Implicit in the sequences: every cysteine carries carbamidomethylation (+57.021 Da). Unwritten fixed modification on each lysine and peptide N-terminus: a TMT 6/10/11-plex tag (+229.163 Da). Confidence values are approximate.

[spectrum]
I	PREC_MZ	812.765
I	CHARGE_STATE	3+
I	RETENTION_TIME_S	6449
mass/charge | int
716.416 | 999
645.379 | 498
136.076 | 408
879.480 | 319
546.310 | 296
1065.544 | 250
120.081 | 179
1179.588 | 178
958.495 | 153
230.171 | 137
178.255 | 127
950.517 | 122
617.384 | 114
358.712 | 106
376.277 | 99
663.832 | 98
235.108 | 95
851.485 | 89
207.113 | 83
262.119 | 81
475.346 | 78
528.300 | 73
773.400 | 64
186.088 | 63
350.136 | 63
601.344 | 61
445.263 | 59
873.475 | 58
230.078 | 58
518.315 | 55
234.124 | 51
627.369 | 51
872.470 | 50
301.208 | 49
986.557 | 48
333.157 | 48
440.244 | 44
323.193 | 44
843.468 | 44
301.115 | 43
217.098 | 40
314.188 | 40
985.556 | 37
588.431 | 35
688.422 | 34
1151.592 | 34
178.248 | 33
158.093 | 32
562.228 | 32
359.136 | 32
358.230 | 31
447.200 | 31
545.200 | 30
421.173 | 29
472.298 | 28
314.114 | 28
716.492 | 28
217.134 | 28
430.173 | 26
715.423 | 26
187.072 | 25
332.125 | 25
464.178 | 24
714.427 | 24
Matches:
- EIELEDPFENM[Oxidation]GAQLVK, fairly confident
Modifications: oxidation on M11; Chemical formula: C102[13C]8H176N22[15N]2O35S; Explained intensity: 14%; Bonds covered: 9 of 16; Observed mass: 2435.273 Da
Annotated peaks: [(120.081, "imm F"), (230.171, "cleaved tag"), (376.277, "y1"), (472.298, "b2"), (475.346, "y2"), (588.431, "y3"), (601.344, "b3"), (714.427, "b4"), (716.492, "y4"), (843.468, "b5"), (958.495, "b6")]

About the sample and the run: Derived from Desulfitobacterium hafniense DCB-2. Sample details: strain: DCB-2; material: cells; extract: OFF-Gel peptide fraction; fraction: 01. Enzymatic digestion was performed using trypsin. Measured on Orbitrap Fusion Lumos (HCD).